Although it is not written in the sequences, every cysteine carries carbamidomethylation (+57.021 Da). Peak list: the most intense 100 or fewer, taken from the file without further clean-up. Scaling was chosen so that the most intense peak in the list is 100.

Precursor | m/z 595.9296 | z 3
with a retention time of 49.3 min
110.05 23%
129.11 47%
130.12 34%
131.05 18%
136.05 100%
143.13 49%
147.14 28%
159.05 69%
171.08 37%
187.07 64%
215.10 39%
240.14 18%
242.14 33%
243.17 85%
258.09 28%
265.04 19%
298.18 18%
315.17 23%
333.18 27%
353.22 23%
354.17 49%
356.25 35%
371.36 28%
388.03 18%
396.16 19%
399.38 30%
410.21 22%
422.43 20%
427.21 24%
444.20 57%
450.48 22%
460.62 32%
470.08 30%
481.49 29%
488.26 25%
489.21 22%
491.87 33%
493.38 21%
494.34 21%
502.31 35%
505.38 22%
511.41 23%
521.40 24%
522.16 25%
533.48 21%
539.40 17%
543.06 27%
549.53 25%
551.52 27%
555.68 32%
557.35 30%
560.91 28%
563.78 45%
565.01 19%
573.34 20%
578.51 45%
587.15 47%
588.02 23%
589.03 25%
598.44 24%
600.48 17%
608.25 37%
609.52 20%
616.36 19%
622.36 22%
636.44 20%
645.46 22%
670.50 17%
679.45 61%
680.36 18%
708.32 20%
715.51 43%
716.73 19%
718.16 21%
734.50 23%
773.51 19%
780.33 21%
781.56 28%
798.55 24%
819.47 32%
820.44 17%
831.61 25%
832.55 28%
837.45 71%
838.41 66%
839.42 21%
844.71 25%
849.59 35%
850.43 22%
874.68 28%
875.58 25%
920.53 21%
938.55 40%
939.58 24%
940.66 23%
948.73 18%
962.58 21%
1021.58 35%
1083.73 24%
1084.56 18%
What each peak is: 147.14 is y1, 333.18 is y2, 493.38 is y3, 608.25 is y4, 679.45 is y5, 780.33 is y6, 837.45 is y7, 938.55 is y8, 551.52 is y9(2+), 187.07 is b2, 315.17 is b3, 444.20 is b4, 557.35 is b5, 129.11 is y1-H2O, 298.18 is b3-NH3, 427.21 is b4-NH3, 136.05 is imm. Y, 159.05 is imm. W, 680.36 is y5+i, 939.58 is y8+i
Putative IDs:
* GEQEIQYTGTADCWK	very strong, 99%
Modified residues: only the fixed ones
Molecular formula: C76H112N20O28S
Monoisotopic mass: 1784.7676 Da
Protein match: ADP/ATP translocase (TGME49_249900, A0A125YLS6)
Measured neutral mass: 1784.767 Da
Residues whose order the peaks leave open: G1-E2

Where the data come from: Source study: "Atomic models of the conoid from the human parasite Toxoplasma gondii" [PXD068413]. Source species: Toxoplasma gondii. Digestion of the proteins employed trypsin. Tandem mass spectra were obtained on Orbitrap Eclipse. Fragment m/z values are accurate only to about 0.5.